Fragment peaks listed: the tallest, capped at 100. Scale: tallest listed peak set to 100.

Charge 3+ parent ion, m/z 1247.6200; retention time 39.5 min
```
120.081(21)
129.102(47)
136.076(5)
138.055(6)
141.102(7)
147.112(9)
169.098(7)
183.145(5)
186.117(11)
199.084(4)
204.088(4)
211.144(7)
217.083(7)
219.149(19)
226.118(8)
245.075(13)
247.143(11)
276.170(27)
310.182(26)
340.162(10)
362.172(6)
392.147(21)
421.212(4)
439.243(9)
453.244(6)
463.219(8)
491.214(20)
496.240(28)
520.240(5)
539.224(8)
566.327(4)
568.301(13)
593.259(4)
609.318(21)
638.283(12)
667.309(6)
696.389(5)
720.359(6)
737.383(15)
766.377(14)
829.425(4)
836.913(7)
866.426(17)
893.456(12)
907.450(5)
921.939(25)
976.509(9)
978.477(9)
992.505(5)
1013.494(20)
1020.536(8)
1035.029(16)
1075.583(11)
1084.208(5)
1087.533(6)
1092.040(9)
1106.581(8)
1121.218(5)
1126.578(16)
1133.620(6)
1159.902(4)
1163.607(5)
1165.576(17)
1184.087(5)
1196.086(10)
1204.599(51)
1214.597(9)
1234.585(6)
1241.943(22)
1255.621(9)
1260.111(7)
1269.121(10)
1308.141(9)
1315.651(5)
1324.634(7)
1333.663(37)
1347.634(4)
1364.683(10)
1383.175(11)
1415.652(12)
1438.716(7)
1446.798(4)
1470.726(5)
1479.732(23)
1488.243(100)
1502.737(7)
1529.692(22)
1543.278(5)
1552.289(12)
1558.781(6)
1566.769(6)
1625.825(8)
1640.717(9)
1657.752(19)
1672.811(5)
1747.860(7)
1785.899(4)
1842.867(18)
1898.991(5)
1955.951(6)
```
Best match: VFDEFKPLVEEPQNLIK[Carbamidomethyl]QNC[Carbamidomethyl]ELFEQLGEYK
Chance of being right: 0.90
Modified residues: carbamidomethylation on K17 and carbamidomethylation on C20 | Calculated mass: 3739.8444 Da | Precursor error: -1.7 ppm | Bond coverage: 25 of 29 | Organism: Homo sapiens | Order not shown by the fragments: P7-L8, P12-Q13, G27-Y29
Matched peaks: 120.081 -> imm. F; 129.102 -> y1-H2O; 136.076 -> imm. Y; 147.112 -> y1; 211.144 -> PL internal; 217.083 -> DE-CO internal; 219.149 -> a2; 226.118 -> PQ internal; 245.075 -> DE internal; 247.143 -> b2; 276.170 -> FK internal; 340.162 -> PQN internal; 362.172 -> b3; 392.147 -> FDE internal; 421.212 -> y3-H2O; 453.244 -> PQNL internal; 463.219 -> a4; 491.214 -> b4; 496.240 -> y4; 520.240 -> DEFK internal; 566.327 -> PQNLI internal; 568.301 -> PLVEE internal; 609.318 -> y5; 638.283 -> b5; 720.359 -> y6-NH3; 737.383 -> y6; 766.377 -> b6; 836.913 -> b14++; 866.426 -> y7; 893.456 -> b15++; 921.939 -> y14++; 976.509 -> b8; 978.477 -> y15++; 1013.494 -> y8; 1035.029 -> y16++; 1075.583 -> b9; 1092.040 -> y17++; 1106.581 -> b18++; 1126.578 -> y9; 1163.607 -> b19++; 1165.576 -> y28+++; 1196.086 -> y19-NH3++; 1204.599 -> y19++; 1214.597 -> y29+++; 1241.943 -> p-NH3+++; 1255.621 -> y10; 1260.111 -> y20-H2O++; 1269.121 -> y20++; 1308.141 -> b21++; 1315.651 -> b11-H2O; 1324.634 -> y21-H2O++; 1333.663 -> b11; 1364.683 -> b22++; 1383.175 -> y22++; 1415.652 -> y11; 1479.732 -> y24-NH3++; 1488.243 -> y24++; 1502.737 -> b24++; 1529.692 -> y12; 1543.278 -> y25-H2O++; 1552.289 -> y25++; 1558.781 -> b13; 1566.769 -> b25++; 1625.825 -> y26++; 1640.717 -> y13-NH3; 1657.752 -> y13; 1672.811 -> b14; 1747.860 -> y28++; 1785.899 -> b15; 1842.867 -> y14; 1898.991 -> b16; 1955.951 -> y15

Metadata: The biological source of the sample is Homo sapiens. Sample conditions: material: amniotic fluid. Proteolysis was carried out with trypsin. For these measurements the instrument was Orbitrap Exploris 480.